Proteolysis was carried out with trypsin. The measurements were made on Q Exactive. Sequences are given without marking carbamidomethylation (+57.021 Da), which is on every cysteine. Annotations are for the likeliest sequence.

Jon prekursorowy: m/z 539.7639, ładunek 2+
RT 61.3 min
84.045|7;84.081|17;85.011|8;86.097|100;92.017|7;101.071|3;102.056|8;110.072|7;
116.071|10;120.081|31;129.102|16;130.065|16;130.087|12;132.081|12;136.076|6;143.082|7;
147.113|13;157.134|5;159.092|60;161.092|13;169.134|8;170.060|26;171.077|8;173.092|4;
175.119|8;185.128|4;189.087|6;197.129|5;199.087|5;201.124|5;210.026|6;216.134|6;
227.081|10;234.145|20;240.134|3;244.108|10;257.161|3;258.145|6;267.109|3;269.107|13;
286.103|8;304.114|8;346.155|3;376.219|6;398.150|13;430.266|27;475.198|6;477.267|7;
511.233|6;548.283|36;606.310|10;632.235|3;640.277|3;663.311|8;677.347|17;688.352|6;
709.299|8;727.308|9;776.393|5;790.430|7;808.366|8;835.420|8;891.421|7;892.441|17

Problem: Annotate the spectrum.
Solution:
mz,ion
84.05,immonium E-H2O
84.08,immonium K-NH3
102.06,immonium E
120.08,immonium F
129.10,y1-H2O
130.09,y1-NH3
147.11,y1
159.09,immonium W
216.13,y2-H2O
234.15,y2
244.11,b2
430.27,y4
688.35,y6
835.42,y7
892.44,y8

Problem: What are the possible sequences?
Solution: WGFEEPVSK, 0.99

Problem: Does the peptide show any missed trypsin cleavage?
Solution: No, none.

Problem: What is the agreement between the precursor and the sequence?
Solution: Calculated m/z 539.7638 implies an error of +0.1 ppm.